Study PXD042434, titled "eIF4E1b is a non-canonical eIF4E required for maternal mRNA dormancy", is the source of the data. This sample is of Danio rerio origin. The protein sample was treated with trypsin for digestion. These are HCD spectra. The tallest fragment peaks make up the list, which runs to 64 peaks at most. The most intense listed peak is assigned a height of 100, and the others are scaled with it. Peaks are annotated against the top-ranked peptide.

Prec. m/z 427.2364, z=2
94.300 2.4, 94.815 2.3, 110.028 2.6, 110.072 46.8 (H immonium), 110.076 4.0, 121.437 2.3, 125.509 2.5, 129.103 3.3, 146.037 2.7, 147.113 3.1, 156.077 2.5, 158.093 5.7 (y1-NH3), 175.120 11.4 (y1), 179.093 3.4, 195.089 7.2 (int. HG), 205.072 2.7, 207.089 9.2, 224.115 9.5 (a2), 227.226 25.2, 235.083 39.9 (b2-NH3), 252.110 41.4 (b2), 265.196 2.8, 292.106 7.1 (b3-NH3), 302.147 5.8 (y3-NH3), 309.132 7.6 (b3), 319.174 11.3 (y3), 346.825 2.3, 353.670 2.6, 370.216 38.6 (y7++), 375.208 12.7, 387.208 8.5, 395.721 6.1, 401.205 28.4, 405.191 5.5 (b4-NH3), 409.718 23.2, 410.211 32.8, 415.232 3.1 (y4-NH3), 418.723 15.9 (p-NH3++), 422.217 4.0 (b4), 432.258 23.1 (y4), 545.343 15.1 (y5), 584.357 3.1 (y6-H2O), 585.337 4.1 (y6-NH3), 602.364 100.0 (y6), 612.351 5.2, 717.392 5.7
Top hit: NHGILSGR [0.99]
Modified residues: none
Calculated mass: 852.4566 Da
Precursor error: +1.9 ppm
Share of listed intensity explained: 67%
Backbone bonds with an ion: 6 of 7
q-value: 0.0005
From protein: alpha-1,6-mannosyl-glycoprotein 6-beta-N-acetylglucosaminyltransferase (mgat5, Q1ECU6)
Protein positions: 494-501
Species: Danio rerio
Order not shown by the fragments: S6-G7